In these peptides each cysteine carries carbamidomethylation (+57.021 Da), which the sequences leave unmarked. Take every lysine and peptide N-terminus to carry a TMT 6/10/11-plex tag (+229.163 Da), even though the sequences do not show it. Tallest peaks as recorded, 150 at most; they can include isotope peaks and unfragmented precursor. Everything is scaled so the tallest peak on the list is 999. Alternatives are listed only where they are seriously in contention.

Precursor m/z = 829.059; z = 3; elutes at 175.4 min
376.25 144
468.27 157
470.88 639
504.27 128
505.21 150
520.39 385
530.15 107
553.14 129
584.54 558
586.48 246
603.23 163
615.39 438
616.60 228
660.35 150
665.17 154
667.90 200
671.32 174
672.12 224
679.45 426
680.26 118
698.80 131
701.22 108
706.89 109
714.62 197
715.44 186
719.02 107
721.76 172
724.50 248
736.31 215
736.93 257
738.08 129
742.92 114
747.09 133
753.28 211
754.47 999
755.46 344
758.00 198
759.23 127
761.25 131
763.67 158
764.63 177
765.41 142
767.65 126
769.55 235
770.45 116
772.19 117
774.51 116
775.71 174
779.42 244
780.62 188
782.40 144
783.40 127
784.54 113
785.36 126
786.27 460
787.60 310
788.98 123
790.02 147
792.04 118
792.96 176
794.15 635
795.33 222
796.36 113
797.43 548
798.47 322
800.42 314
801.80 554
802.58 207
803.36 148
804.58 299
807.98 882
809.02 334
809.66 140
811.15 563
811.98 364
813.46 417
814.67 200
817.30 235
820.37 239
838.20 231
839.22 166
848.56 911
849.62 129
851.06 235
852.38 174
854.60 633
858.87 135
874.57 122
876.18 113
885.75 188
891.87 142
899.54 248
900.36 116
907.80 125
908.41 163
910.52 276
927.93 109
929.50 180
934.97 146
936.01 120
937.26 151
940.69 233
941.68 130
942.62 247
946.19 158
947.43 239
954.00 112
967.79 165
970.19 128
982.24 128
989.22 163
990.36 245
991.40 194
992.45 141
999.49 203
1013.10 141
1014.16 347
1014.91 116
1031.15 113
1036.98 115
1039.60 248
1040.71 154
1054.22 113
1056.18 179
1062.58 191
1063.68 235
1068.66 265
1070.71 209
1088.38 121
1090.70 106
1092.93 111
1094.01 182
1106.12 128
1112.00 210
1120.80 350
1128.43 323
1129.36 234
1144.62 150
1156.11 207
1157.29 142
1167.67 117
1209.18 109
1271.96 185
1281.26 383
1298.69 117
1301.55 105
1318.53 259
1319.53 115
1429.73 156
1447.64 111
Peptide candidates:
#1 THFPLDVQW[+3.9949]NDLDYM[+15.9949]DAR, probability 0.90
PTMs: oxidation to kynurenine on W9 and oxidation on M15; Chemical formula: C107[13C]4H162N27[15N]O35S; Protein: Lysosomal alpha-glucosidase (Gaa, P70699); Position in protein: 394-411; Organism: Mus musculus; Order taken from the database: T1-H2, P4-D6, Y14-D16
Assignments: 470.88 b6 2+ | 794.15 b11 2+ | 584.54 b8 2+ | 786.27 y6 | 615.39 b3 | 679.45 b9 2+ | 520.39 b7 2+ | 1120.80 b16 2+ | 1014.16 y8 | 1128.43 y9 | 1318.53 y10 | 1039.60 b7 | 1129.36 y9 isotope | 736.31 b10 2+ | 1156.11 b17 2+ | 671.32 y5 | 468.27 b2 | 1040.71 b7 isotope | 1167.67 b8 | 1319.53 y10 isotope

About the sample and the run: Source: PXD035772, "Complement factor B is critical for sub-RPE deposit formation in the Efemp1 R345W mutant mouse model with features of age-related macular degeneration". Origin (species): Mus musculus. Digest: trypsin. The instrument was Orbitrap Fusion Lumos, and the fragmentation method was CID. Fragment m/z values are accurate only to about 0.5.